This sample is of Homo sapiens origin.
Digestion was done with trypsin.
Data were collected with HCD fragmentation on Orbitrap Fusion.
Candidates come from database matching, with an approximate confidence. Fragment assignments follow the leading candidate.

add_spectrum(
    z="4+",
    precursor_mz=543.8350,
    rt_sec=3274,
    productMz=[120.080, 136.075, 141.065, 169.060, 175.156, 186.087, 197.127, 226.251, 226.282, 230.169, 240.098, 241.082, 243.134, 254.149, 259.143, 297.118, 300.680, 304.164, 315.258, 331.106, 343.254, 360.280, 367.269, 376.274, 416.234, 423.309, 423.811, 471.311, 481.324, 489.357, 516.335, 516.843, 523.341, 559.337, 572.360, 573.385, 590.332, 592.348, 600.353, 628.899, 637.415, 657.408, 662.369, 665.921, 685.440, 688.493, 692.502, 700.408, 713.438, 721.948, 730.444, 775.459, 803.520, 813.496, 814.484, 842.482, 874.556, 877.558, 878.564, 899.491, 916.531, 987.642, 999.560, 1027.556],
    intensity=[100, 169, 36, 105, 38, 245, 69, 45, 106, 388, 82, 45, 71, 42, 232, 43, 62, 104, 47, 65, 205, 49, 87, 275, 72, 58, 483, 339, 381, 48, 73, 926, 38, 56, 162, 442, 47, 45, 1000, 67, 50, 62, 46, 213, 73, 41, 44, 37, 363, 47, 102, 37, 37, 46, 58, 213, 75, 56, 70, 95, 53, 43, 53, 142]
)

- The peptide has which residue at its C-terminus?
  Lysine, written K.

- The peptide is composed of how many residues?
  Residues: 13.

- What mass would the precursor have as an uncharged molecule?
  It is 2171.311 Da, since (m/z − 1.00728) × 4 gives that value.

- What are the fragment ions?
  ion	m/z
y1	376.274
y2++	367.269
y3++	423.811
y4++	481.324
y5++	516.843
y6++	573.385
y7++	637.415
y8++	665.921
y9++	730.444
b1	343.254
b2	471.311
b3	600.353
b4	713.438
b5	842.482
b7	1027.556
y7-NH3++	628.899
y8-NH3++	657.408
a1	315.258
a3	572.360
a4	685.440
a5	814.484
a7	999.560
internal-GQ	186.087
internal-EL	243.134
cleaved tag	230.169

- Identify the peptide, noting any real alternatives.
  (+229.16)-LQELEGQIADLK(+229.16)K(+229.16) [firm, 99%]

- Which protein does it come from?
  Chromosome-associated kinesin KIF4A (KIF4A, O95239), residues 602 to 614 (other genes whose proteins hold it: 1).